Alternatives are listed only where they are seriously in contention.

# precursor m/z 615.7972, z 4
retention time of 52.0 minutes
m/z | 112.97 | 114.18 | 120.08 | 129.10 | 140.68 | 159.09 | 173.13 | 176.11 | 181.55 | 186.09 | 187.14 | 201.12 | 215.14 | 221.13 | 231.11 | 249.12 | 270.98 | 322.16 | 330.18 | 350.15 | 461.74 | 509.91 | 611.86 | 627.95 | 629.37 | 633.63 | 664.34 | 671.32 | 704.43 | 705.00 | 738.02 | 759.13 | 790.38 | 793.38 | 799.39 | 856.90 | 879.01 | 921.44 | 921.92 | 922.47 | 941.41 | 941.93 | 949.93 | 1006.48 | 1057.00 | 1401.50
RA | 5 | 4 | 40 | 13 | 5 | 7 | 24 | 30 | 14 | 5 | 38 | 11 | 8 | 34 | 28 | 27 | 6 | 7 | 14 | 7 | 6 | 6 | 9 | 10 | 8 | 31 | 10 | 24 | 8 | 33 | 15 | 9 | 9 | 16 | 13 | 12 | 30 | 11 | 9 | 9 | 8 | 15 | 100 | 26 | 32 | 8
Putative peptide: FTVTIGEDEREFDKENEVFR [0.90]
PTMs: none; Elemental formula: C108H162N28O38; Calculated monoisotopic mass: 2459.1605 Da; Precursor error: -0.3 ppm; From protein: Zinc finger CCCH domain-containing protein 18 (ZC3H18, Q86VM9); Residues: 330-349; Taxon: Homo sapiens; Measured neutral mass: 2459.160 Da
Matched peaks: {"664.34": "y5", "793.38": "y6", "799.39": "y12 2+", "856.90": "y13 2+", "949.93": "y15 2+", "633.63": "y15 3+", "1006.48": "y16 2+", "671.32": "y16 3+", "1057.00": "y17 2+", "705.00": "y17 3+", "738.02": "y18 3+", "249.12": "b2", "790.38": "y12-H2O 2+", "941.41": "y15-NH3 2+", "231.11": "b2-H2O", "330.18": "b3-H2O", "221.13": "a2", "173.13": "TV-CO internal", "187.14": "TI-CO internal", "201.12": "TV internal", "215.14": "TI internal", "120.08": "F immonium"}

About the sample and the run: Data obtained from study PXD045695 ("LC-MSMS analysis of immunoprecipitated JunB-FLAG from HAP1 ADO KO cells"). Sample species: Homo sapiens. Sample details: strain: HAP1; material: cells; genotype: ADO knockout, transfected with JUNB-FLAG plasmid; health: chronic myelogenous leukemia derived cell line; treatment: non-targeting control siRNA; dose: 25 nM siRNA; medium: IMDM; extract: JUNB-FLAG immunoprecipitation (Flag-Trap), Arg-C digest. Acquisition: HCD on Orbitrap Eclipse.